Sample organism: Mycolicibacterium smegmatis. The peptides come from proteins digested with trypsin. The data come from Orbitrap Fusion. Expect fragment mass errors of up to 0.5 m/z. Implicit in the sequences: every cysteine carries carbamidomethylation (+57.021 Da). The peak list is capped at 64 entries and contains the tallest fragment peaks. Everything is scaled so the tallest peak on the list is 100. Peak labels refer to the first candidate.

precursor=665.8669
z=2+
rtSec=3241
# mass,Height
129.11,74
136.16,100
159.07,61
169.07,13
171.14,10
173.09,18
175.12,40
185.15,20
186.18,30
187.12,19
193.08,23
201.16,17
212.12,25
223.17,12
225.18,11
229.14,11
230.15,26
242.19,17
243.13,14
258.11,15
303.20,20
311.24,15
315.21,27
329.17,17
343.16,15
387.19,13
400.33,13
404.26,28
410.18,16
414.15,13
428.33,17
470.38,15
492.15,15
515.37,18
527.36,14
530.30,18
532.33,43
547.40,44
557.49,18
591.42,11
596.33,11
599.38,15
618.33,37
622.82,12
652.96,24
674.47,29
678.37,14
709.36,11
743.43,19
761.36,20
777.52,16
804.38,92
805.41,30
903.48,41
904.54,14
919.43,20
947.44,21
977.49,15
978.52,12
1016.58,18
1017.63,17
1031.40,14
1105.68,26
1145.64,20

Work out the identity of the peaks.
mz,ion
175.12,y1
547.40,y5
618.33,y6
804.38,y7
903.48,y8
1016.58,y9
1145.64,y10
186.18,b2
315.21,b3
428.33,b4
527.36,b5
530.30,y5-NH3
169.07,b2-NH3
410.18,b4-H2O
400.33,a4
159.07,W immonium
805.41,y7 M+1
904.54,y8 M+1

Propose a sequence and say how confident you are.
GKELVWAPGAFR (0.99)

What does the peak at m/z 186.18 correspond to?
m/z 186.18 is labelled b2, which refers to the first 2 residues (GK), charge 1+.